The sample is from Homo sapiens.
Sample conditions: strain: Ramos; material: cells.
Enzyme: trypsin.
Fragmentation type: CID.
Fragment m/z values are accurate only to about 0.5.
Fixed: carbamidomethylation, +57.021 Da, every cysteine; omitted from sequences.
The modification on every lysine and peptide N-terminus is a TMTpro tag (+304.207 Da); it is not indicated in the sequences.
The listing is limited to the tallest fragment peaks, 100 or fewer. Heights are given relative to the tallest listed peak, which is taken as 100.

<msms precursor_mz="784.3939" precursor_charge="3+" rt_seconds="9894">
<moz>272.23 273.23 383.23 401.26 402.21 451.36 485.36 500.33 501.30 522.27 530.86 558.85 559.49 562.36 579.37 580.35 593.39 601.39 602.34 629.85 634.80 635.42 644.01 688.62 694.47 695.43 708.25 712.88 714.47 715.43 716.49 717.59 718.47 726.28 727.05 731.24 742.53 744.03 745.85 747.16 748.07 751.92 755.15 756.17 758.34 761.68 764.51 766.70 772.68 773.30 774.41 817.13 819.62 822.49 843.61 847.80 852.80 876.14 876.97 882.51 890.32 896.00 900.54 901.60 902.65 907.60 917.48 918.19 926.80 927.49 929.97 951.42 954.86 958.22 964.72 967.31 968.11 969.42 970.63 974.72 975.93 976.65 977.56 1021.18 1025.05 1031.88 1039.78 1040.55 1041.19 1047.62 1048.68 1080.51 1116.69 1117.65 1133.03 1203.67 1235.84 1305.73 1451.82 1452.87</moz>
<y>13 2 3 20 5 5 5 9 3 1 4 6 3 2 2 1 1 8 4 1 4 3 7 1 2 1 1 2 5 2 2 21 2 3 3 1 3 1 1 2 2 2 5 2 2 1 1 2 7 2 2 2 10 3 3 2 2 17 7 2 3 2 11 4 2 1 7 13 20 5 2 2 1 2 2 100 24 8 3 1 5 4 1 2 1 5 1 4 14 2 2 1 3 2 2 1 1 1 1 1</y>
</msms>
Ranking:
- EMEQFFSTFGELTVEPR (90%)
Elemental formula: C100[13C]7H160N22[15N]2O33S | Calculated mass: 2350.1476 Da | Precursor mass error: +5.2 ppm | Matched intensity: 59% | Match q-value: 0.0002 | Protein's organism: Homo sapiens | Neutral mass: 2350.160 Da | Order not shown by the fragments: E1-E3, S7-T8, P16-R17
Matched peaks: y2 at 272.23; y3-H2O at 383.23; y3 at 401.26; y3 iso1 at 402.21; y4 at 500.33; y4 iso1 at 501.30; y5 at 601.39; y5 iso1 at 602.34; b3 at 694.47; y6 at 714.47; y6 iso1 at 715.43; b9-H2O++ at 717.59; b10++ at 755.15; b11++ at 819.62; b4 at 822.49; y7 at 843.61; b12++ at 876.14; y8 at 900.54; y8 iso1 at 901.60; b13-H2O++ at 917.48; b13++ at 926.80; b14-H2O++ at 967.31; b5 at 969.42; b14++ at 975.93; b15++ at 1040.55; y9 at 1047.62; y9 iso1 at 1048.68; b6 at 1116.69; b6 iso1 at 1117.65